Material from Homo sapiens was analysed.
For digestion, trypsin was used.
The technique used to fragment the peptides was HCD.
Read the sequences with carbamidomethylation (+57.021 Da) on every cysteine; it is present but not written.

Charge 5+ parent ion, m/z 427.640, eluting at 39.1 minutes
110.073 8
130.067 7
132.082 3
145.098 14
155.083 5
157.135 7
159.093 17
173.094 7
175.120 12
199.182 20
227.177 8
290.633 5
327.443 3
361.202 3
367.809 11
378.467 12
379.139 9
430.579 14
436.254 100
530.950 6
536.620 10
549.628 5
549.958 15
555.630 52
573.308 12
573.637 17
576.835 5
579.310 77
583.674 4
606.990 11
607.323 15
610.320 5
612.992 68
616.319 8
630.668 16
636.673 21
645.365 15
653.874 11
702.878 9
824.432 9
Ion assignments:
| m/z | ion |
|---|---|
| 175.120 | y1 |
| 361.202 | y2 |
| 653.874 | y9^2 |
| 436.254 | y9^3 |
| 536.620 | y11^3 |
| 555.630 | y12^3 |
| 579.310 | y13^3 |
| 612.992 | y14^3 |
| 636.673 | y15^3 |
| 227.177 | b2 |
| 576.835 | y8-NH3^2 |
| 645.365 | y9-NH3^2 |
| 702.878 | y10-NH3^2 |
| 824.432 | y12-NH3^2 |
| 199.182 | a2 |
| 145.098 | int(AT-CO) |
| 155.083 | int(AT-H2O) |
| 173.094 | int(AT) |
| 110.073 | imm. H |
| 159.093 | imm. W |
Suggested sequence: ILATAGWDHRIRVFHWR - 98%
PTMs: none
Share of listed intensity explained: 72%
Bond coverage: 8 of 16
From protein: Guanine nucleotide-binding protein subunit beta-like protein 1 (GNB1L, Q9BYB4)
Protein positions: 267-283
Species: Homo sapiens
Observed mass: 2133.164 Da
Residues whose order the peaks leave open: W7-D8, H9-H15